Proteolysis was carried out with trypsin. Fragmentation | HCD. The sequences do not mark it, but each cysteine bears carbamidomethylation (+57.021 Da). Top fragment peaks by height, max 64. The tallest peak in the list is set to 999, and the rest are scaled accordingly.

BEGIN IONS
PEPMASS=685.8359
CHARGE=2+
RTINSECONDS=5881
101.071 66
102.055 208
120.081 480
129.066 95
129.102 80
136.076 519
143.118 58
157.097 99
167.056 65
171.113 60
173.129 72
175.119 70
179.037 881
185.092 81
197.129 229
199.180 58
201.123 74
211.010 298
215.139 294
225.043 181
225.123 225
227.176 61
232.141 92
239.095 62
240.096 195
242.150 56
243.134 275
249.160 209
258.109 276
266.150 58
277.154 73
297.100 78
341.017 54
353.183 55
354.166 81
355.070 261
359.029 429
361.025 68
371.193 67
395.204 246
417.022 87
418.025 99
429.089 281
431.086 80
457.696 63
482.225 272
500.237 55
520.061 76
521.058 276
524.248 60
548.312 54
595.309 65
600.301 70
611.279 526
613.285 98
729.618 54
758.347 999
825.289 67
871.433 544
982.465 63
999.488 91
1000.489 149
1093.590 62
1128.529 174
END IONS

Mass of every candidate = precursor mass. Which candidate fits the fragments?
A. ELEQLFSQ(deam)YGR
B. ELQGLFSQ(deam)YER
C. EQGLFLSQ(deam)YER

Choice A, ELEQLFSQ(deam)YGR. Ion matches (b and y): 11 for A, 5 for B and 2 for C.

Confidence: 99%
Ions assigned: 101.07 Q immonium, 102.06 a_1, 120.08 F immonium, 136.08 Y immonium, 175.12 y_1, 215.14 a_2, 225.12 b_2-H2O, 232.14 y_2, 240.10 int EQ-H2O, 242.15 int QL, 243.13 b_2, 258.11 int EQ, 353.18 int LEQ-H2O, 354.17 b_3-H2O, 371.19 int LEQ, 395.20 y_3, 482.23 b_4-H2O, 500.24 b_4, 524.25 y_4, 595.31 b_5-H2O, 611.28 y_5, 758.35 y_6, 871.43 y_7, 982.47 y_8-NH3, 999.49 y_8, 1128.53 y_9